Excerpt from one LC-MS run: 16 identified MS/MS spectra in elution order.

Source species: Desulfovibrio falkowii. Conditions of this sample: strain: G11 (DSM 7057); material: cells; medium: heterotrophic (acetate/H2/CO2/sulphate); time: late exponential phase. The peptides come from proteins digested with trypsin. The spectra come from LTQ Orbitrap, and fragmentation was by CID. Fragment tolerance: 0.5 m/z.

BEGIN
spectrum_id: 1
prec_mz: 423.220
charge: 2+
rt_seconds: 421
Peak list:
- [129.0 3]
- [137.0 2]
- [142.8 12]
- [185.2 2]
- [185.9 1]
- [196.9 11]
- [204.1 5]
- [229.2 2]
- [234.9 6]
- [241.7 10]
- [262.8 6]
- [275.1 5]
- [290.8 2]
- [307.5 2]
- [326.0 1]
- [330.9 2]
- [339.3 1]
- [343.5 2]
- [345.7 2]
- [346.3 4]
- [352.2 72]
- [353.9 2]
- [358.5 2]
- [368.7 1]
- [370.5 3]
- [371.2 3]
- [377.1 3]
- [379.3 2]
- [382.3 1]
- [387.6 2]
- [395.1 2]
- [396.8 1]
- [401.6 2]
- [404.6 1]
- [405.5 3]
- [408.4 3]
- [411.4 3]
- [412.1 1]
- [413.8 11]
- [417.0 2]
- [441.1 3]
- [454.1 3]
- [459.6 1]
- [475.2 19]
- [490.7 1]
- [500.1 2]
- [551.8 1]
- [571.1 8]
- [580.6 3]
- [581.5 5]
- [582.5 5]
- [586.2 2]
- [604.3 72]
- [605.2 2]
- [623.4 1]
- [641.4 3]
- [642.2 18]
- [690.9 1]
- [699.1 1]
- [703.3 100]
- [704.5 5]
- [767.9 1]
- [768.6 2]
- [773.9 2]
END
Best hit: AAVEEAAGK
Chance of being right: 99%
Mods: none | Elemental formula: C35H60N10O14 | Theoretical neutral mass: 844.4290 Da | Matched intensity: 67% | Cleavages seen: 6 of 8 | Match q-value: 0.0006 | Protein's organism: Desulfovibrio falkowii
Peaks accounted for: {"204.1": "y2 +GK", "275.1": "y3 +A", "475.2": "y5 +EA", "604.3": "y6 +E", "703.3": "y7 +V", "352.2": "y7^2", "387.6": "y8^2 +A", "371.2": "b4", "571.1": "b6 +EA", "642.2": "b7 +A", "129.0": "y1-18", "605.2": "y6 iso1"}

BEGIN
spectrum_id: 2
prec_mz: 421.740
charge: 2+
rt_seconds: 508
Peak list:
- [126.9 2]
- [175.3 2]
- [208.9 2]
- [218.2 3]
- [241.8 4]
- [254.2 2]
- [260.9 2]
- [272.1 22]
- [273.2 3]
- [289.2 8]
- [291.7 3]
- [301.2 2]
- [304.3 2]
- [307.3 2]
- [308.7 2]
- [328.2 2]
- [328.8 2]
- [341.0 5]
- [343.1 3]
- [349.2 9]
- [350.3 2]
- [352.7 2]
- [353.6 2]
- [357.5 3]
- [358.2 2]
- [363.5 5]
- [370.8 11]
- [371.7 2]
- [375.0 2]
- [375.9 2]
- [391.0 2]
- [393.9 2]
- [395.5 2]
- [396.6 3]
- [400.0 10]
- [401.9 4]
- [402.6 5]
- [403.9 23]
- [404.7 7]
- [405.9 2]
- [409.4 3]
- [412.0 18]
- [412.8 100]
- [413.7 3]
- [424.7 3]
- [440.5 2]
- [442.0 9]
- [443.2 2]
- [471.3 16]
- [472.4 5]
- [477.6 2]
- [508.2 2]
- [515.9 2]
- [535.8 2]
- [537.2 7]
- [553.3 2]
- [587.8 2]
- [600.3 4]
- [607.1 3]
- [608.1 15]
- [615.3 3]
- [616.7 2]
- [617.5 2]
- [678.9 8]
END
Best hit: QPTNLAAK
Chance of being right: 99%
Mods: none | Elemental formula: C36H63N11O12 | Theoretical neutral mass: 841.4658 Da | Matched intensity: 37% | Cleavages seen: 2 of 7 | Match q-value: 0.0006 | Protein's organism: Desulfovibrio falkowii
Peaks accounted for: {"218.2": "y2 +AK", "289.2": "y3 +A", "272.1": "y3-17", "600.3": "y6-17", "537.2": "b5-17", "412.8": "precursor-18^2"}

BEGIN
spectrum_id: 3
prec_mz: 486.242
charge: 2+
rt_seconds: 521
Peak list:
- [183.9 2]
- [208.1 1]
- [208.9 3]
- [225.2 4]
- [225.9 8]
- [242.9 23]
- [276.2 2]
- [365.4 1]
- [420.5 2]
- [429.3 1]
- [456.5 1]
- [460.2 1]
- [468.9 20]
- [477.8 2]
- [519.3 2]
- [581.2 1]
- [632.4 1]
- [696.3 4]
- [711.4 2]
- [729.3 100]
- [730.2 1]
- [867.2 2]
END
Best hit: NQPLQDEK
Chance of being right: 99%
Mods: none | Elemental formula: C40H66N12O16 | Theoretical neutral mass: 970.4720 Da | Matched intensity: 78% | Cleavages seen: 3 of 7 | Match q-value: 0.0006 | Protein's organism: Desulfovibrio falkowii
Peaks accounted for: {"276.2": "y2 +EK", "519.3": "y4 +QD", "729.3": "y6 +PL", "242.9": "b2 +NQ", "696.3": "b6", "225.2": "b2-18", "225.9": "b2-17", "730.2": "y6 iso1"}

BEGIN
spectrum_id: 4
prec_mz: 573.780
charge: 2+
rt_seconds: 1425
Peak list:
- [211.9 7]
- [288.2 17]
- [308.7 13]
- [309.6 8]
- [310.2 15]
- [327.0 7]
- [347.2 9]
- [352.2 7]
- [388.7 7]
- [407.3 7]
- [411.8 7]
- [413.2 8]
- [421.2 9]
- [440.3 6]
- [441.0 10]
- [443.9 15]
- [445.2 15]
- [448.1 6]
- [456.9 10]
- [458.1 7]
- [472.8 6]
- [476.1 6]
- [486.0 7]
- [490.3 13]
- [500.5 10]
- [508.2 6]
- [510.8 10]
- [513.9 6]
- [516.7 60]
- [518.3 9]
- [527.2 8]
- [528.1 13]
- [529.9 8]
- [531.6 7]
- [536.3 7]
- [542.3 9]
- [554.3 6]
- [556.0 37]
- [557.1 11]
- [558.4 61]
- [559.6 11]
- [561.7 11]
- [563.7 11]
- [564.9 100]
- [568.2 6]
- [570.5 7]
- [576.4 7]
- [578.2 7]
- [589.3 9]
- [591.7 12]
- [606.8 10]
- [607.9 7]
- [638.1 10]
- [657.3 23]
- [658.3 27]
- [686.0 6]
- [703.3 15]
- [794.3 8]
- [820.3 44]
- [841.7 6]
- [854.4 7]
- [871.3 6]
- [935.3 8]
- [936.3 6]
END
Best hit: NPDYVNPATR
Chance of being right: 99%
Mods: none | Elemental formula: C49H75N15O17 | Theoretical neutral mass: 1145.5465 Da | Matched intensity: 46% | Cleavages seen: 8 of 9 | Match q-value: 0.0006 | Protein's organism: Desulfovibrio falkowii
Peaks accounted for: {"347.2": "y3 +ATR", "558.4": "y5 +NP", "657.3": "y6 +V", "820.3": "y7 +Y", "935.3": "y8 +D", "516.7": "y9^2 +P", "327.0": "b3 +NPD", "490.3": "b4 +Y", "589.3": "b5 +V", "703.3": "b6 +N", "871.3": "b8 +PA", "310.2": "b3-17", "854.4": "b8-17", "564.9": "precursor-18^2", "559.6": "y5 iso1"}

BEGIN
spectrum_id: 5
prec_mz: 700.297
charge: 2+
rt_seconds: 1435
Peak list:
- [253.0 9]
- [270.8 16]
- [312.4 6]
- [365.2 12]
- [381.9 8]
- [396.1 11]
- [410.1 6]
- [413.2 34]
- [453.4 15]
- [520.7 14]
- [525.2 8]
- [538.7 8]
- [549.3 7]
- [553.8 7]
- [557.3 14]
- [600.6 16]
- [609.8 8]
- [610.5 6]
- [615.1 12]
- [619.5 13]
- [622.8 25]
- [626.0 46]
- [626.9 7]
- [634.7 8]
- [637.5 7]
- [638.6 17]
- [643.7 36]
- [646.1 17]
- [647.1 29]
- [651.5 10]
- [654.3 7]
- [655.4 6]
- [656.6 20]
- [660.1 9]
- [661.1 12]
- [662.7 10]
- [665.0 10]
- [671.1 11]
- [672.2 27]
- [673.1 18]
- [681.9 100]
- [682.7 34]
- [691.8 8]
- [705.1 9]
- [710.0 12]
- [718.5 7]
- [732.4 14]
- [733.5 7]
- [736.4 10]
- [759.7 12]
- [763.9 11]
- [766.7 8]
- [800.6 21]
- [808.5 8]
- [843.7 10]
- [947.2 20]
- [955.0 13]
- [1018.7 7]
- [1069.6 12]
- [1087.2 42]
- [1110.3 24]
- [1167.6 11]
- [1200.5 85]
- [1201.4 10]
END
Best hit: AQIEDSTSDYDR
Chance of being right: 90%
Mods: none | Elemental formula: C56H86N16O26 | Theoretical neutral mass: 1398.5899 Da | Matched intensity: 24% | Cleavages seen: 6 of 11 | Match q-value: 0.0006 | Protein's organism: Desulfovibrio falkowii
Peaks accounted for: {"1087.2": "y9", "1200.5": "y10 +I", "600.6": "y10^2", "665.0": "y11^2 +Q", "557.3": "b5", "947.2": "b9", "1110.3": "b10 +Y", "413.2": "y7-18^2", "1201.4": "y10 iso1"}

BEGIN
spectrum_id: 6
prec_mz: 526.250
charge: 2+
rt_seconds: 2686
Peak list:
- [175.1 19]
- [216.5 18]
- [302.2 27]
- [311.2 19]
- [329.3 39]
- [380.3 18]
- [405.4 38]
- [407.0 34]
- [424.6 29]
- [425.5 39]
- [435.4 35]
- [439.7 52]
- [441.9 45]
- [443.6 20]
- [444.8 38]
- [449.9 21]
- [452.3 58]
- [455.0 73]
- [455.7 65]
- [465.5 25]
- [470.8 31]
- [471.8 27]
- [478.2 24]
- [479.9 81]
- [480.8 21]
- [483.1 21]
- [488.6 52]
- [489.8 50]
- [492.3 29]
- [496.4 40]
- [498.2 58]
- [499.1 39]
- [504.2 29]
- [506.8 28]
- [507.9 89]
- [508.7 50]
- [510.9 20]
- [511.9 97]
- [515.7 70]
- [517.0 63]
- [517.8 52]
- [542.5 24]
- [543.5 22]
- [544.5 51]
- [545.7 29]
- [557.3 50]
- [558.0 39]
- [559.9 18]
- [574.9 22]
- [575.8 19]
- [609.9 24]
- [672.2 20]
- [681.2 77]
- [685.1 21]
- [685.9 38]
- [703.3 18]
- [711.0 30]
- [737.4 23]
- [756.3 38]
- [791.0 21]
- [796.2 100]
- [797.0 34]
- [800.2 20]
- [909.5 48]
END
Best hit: AAIDANFC(+71.04)R
Chance of being right: 99%
Mods: propionamide on C8 | Elemental formula: C44H70N14O14S | Theoretical neutral mass: 1050.4917 Da | Matched intensity: 15% | Cleavages seen: 5 of 8 | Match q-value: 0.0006 | Protein's organism: Desulfovibrio falkowii
Peaks accounted for: {"175.1": "y1 +R", "681.2": "y5", "796.2": "y6 +D", "909.5": "y7 +I", "703.3": "b7", "478.2": "y3-18", "685.1": "b7-18", "517.0": "precursor-18^2"}

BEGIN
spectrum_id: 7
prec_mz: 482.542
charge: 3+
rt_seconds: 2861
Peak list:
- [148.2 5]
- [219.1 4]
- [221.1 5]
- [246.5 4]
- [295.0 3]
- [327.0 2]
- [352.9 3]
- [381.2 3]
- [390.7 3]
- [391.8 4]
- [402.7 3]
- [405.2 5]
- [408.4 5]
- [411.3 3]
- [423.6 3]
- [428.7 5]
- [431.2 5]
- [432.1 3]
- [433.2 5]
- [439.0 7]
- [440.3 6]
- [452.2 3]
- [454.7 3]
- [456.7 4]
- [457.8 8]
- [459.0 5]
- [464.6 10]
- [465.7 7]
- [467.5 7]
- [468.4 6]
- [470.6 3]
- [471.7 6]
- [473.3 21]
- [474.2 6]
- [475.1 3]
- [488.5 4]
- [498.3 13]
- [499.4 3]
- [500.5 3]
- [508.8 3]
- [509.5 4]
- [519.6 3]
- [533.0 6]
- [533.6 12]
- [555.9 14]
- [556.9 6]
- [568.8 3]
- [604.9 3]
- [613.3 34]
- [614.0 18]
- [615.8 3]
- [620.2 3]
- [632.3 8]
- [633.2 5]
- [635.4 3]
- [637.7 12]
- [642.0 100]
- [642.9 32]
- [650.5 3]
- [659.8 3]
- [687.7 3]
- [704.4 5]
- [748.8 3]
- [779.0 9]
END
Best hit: YGDDYQC(+71.04)HFVK
Chance of being right: 99%
Mods: propionamide on C7 | Elemental formula: C65H88N16O20S | Theoretical neutral mass: 1444.6082 Da | Matched intensity: 35% | Cleavages seen: 5 of 10 | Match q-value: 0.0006 | Protein's organism: Desulfovibrio falkowii
Peaks accounted for: {"704.4": "y5", "498.3": "y7^2 +YQ", "555.9": "y8^2 +D", "613.3": "y9^2 +D", "642.0": "y10^2 +G", "221.1": "b2 +YG"}

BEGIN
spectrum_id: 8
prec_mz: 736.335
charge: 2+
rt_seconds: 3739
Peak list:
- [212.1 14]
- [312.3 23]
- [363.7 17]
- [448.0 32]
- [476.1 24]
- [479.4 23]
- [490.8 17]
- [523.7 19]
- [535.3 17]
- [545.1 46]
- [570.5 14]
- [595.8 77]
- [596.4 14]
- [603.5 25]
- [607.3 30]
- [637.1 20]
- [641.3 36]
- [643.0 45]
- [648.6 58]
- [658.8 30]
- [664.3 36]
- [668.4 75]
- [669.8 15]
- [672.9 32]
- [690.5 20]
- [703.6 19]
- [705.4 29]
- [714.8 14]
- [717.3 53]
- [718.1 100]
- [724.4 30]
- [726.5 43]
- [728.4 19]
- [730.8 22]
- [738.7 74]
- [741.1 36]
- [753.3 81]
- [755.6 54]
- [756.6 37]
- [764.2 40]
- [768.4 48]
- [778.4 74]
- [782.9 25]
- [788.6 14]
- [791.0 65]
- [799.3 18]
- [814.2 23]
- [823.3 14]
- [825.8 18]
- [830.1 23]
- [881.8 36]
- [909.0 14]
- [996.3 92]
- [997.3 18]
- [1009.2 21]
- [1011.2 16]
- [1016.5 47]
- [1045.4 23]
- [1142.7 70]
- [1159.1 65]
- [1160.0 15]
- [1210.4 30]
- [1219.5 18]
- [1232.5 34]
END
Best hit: GAALYSMYTSDHR
Chance of being right: 99%
Mods: none | Elemental formula: C63H94N18O21S | Theoretical neutral mass: 1470.6562 Da | Matched intensity: 16% | Cleavages seen: 5 of 12 | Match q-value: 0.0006 | Protein's organism: Desulfovibrio falkowii
Peaks accounted for: {"312.3": "y2 +HR", "778.4": "y6", "996.3": "y8 +SM", "1159.1": "y9 +Y", "476.1": "b5", "1045.4": "b10", "535.3": "a6", "997.3": "y8 iso1", "1160.0": "y9 iso1"}

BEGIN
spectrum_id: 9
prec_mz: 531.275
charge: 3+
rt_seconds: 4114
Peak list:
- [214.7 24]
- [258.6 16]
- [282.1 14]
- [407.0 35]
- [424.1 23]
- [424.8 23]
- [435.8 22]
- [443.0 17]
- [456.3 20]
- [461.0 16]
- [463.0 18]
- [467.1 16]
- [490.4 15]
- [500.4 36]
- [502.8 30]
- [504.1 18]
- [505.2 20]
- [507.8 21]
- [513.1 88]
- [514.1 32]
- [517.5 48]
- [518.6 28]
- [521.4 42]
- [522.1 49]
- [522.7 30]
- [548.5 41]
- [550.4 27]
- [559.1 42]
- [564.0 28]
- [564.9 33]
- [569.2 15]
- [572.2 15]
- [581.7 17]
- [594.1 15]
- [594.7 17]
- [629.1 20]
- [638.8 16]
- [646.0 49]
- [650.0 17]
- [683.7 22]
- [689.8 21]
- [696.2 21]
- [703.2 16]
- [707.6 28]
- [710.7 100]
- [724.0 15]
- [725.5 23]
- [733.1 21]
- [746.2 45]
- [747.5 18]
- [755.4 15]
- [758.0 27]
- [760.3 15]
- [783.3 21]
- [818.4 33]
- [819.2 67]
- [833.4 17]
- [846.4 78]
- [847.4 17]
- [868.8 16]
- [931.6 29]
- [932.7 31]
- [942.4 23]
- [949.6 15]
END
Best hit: TAEKEYYGFTVRK
Chance of being right: 99%
Mods: none | Elemental formula: C73H110N18O22 | Theoretical neutral mass: 1590.8042 Da | Matched intensity: 20% | Cleavages seen: 8 of 12 | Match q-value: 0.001 | Protein's organism: Desulfovibrio falkowii
Peaks accounted for: {"435.8": "y7^2", "517.5": "y8^2 +Y", "581.7": "y9^2 +E", "646.0": "y10^2 +K", "710.7": "y11^2 +E", "746.2": "y12^2 +A", "559.1": "b5", "443.0": "b7^2 +YY", "942.4": "b8 +G"}

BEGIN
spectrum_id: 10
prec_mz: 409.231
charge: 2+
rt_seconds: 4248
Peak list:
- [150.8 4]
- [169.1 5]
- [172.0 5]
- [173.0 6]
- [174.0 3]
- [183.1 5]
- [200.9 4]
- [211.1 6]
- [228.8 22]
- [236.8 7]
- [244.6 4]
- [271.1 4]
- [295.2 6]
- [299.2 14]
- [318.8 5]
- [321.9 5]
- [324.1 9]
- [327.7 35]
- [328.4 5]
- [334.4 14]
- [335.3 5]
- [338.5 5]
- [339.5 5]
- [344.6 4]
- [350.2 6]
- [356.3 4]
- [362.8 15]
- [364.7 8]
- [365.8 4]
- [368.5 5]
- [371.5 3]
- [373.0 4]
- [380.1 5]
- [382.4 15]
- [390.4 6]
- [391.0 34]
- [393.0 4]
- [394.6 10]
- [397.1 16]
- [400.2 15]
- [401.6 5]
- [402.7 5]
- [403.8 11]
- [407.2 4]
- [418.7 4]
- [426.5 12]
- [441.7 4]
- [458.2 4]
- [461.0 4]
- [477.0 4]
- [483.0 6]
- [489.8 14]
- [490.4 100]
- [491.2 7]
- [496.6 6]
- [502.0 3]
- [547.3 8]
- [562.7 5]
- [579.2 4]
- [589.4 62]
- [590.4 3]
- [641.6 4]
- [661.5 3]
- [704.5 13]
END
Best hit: LDVPAFR
Chance of being right: 98%
Mods: none | Elemental formula: C38H60N10O10 | Theoretical neutral mass: 816.4494 Da | Matched intensity: 32% | Cleavages seen: 3 of 6 | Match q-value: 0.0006 | Protein's organism: Desulfovibrio falkowii
Peaks accounted for: {"490.4": "y4", "589.4": "y5 +V", "704.5": "y6 +D", "328.4": "b3 +LDV", "211.1": "b2-18", "400.2": "precursor-18^2", "590.4": "y5 iso1"}

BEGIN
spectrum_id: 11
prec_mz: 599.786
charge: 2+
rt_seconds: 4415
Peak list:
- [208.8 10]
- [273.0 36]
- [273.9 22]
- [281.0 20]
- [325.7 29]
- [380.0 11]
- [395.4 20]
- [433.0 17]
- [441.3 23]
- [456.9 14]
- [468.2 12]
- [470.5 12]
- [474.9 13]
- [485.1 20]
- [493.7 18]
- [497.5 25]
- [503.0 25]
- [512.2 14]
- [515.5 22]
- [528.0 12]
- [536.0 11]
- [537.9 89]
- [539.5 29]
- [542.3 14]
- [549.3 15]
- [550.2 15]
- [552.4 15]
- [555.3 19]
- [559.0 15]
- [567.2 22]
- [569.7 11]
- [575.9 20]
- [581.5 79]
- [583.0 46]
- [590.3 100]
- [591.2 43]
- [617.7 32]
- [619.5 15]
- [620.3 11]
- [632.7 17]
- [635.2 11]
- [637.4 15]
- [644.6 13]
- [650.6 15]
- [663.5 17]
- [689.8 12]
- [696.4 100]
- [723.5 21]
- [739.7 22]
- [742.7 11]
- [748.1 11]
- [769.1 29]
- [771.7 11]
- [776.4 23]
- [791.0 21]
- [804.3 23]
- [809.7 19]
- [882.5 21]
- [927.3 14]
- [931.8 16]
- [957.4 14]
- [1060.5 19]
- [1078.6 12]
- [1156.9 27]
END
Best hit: C(+71.04)GGTLPGFGYR
Chance of being right: 90%
Mods: propionamide on C1 | Elemental formula: C53H79N15O15S | Theoretical neutral mass: 1197.5601 Da | Matched intensity: 19% | Cleavages seen: 3 of 10 | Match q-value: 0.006
Peaks accounted for: {"542.3": "y4", "696.4": "y6 +PG", "503.0": "b5", "804.3": "b8 +PGF", "485.1": "b5-18", "590.3": "precursor-18^2"}

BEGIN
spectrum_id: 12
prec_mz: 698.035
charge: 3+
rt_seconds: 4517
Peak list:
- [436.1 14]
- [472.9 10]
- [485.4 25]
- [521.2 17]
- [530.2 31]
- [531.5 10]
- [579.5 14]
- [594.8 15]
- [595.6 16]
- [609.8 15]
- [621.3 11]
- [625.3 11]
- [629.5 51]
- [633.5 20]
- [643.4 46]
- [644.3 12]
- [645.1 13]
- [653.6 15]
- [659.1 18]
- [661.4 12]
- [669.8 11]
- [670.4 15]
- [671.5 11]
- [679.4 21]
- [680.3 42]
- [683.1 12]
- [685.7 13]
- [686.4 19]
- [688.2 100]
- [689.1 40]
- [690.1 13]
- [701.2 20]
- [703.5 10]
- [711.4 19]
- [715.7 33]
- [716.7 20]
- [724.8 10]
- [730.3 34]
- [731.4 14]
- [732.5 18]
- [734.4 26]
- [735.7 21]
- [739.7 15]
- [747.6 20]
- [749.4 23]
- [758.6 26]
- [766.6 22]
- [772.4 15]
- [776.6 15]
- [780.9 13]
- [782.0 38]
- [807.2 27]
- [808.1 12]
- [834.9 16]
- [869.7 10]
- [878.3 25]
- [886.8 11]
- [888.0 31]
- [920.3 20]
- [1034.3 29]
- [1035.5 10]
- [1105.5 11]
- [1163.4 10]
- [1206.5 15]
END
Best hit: RLETEEKTAGGLYIPDTAK
Chance of being right: 99%
Mods: none | Elemental formula: C91H150N24O32 | Theoretical neutral mass: 2091.0848 Da | Matched intensity: 20% | Cleavages seen: 7 of 18 | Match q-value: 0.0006 | Protein's organism: Desulfovibrio falkowii
Peaks accounted for: {"807.2": "y7", "920.3": "y8 +L", "1034.3": "y10 +GG", "1105.5": "y11 +A", "1206.5": "y12 +T", "732.5": "y14^2 +EK", "530.2": "b9^2", "643.4": "b12^2 +GGL", "724.8": "b13^2 +Y", "715.7": "b13-18^2", "808.1": "y7 iso1", "1035.5": "y10 iso1"}

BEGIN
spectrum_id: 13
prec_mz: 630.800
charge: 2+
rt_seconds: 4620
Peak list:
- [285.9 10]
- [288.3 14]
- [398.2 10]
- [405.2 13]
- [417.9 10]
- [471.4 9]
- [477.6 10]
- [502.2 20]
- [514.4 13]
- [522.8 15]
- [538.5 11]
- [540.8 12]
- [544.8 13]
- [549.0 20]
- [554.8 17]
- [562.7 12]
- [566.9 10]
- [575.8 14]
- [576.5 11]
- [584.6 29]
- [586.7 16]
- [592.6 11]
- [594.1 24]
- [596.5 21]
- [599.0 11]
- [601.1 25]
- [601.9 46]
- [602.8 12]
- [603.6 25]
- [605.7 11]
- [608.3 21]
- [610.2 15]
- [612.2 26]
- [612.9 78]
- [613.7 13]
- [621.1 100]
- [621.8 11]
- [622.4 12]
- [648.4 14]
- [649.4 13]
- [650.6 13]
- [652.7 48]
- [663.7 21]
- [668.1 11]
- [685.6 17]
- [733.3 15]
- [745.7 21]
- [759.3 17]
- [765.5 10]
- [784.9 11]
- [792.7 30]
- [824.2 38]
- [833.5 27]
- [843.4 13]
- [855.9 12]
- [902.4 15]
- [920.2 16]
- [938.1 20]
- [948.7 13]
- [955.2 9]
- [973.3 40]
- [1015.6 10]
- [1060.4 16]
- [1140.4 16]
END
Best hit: ESAGGNGWDVLR
Chance of being right: 90%
Mods: none | Elemental formula: C53H81N17O19 | Theoretical neutral mass: 1259.5895 Da | Matched intensity: 9% | Cleavages seen: 3 of 11 | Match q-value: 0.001 | Protein's organism: Desulfovibrio falkowii
Peaks accounted for: {"288.3": "y2 +LR", "502.2": "y4 +DV", "522.8": "y10^2", "759.3": "b8", "973.3": "b10 or y9", "621.8": "precursor-18^2"}

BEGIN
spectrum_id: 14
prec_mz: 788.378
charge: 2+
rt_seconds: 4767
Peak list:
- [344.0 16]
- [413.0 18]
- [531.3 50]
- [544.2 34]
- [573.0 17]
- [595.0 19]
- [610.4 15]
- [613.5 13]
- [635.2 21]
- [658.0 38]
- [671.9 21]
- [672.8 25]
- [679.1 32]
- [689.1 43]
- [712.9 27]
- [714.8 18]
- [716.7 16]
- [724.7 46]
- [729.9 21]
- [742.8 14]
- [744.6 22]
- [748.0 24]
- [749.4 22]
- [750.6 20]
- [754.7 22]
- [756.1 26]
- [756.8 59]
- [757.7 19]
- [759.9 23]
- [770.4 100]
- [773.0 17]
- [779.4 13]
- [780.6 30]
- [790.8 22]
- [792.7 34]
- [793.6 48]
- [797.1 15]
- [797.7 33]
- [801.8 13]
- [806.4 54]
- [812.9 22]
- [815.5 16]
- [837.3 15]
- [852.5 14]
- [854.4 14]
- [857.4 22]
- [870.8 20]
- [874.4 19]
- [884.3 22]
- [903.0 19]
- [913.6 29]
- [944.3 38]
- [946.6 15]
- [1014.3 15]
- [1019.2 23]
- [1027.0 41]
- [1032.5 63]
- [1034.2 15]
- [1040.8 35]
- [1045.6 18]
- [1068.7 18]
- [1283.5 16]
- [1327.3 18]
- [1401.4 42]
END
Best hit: SIDDLSADEVNEIR
Chance of being right: 99%
Mods: none | Elemental formula: C64H106N18O28 | Theoretical neutral mass: 1574.7424 Da | Matched intensity: 16% | Cleavages seen: 5 of 13 | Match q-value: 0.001 | Protein's organism: Desulfovibrio falkowii
Peaks accounted for: {"531.3": "y4", "874.4": "y7 +DEV", "1032.5": "y9 +SA", "544.2": "b5", "946.6": "b9", "1045.6": "b10 +V", "1401.4": "b13 +NEI", "857.4": "y7-17", "779.4": "precursor-18^2"}

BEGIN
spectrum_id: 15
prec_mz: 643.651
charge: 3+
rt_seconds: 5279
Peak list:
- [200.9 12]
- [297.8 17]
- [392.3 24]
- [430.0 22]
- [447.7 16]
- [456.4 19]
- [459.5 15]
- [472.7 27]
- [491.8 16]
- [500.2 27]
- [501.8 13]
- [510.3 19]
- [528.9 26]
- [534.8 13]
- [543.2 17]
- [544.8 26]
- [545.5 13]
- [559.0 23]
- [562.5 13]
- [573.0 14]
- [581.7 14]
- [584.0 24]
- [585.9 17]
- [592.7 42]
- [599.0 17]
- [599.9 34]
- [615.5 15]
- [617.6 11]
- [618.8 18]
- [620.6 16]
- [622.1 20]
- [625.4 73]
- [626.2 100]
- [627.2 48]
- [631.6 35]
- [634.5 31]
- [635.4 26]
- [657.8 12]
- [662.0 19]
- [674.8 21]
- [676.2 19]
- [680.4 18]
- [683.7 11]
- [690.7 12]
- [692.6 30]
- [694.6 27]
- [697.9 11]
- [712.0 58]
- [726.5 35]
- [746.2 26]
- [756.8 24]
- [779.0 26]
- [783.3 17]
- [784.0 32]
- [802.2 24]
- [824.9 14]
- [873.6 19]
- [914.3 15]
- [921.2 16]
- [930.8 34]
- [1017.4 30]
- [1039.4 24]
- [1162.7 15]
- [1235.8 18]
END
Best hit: EFHSGPQESGQSLGDLLK
Chance of being right: 90%
Mods: none | Elemental formula: C83H129N23O30 | Theoretical neutral mass: 1927.9276 Da | Matched intensity: 17% | Cleavages seen: 6 of 17 | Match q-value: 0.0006 | Protein's organism: Desulfovibrio falkowii
Peaks accounted for: {"873.6": "y8", "1017.4": "y10 +SG", "783.3": "b7", "392.3": "b7^2", "528.9": "b10^2 +ESG", "592.7": "b11^2 +Q", "692.6": "b13^2 +SL", "779.0": "b15^2 +GD", "683.7": "b13-18^2", "500.2": "b9^2 or y10-18^2"}

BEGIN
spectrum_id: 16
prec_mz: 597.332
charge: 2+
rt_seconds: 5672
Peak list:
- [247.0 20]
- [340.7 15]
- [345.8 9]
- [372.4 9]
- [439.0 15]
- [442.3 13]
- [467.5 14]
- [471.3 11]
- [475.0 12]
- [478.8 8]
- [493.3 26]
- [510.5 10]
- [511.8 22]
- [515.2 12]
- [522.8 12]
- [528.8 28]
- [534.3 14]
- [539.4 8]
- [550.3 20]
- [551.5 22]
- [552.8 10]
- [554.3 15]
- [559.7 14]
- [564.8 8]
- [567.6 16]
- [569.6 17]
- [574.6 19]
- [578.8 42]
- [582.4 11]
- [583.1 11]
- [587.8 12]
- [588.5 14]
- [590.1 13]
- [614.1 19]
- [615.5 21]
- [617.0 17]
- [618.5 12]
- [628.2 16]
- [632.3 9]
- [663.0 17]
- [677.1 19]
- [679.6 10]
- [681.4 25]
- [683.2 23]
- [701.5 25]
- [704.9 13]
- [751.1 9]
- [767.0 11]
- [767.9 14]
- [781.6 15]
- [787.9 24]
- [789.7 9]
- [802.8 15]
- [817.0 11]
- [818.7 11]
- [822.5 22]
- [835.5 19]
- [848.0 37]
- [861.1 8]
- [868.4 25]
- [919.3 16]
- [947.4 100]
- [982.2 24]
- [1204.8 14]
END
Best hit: FVVFTQIDPK
Chance of being right: 90%
Mods: none | Elemental formula: C58H88N12O15 | Theoretical neutral mass: 1192.6492 Da | Matched intensity: 22% | Cleavages seen: 4 of 9 | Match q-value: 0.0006 | Protein's organism: Desulfovibrio falkowii
Peaks accounted for: {"701.5": "y6", "848.0": "y7 +F", "947.4": "y8 +V", "247.0": "b2 +FV", "493.3": "b4 +VF", "835.5": "b7 +TQI", "588.5": "precursor-18^2"}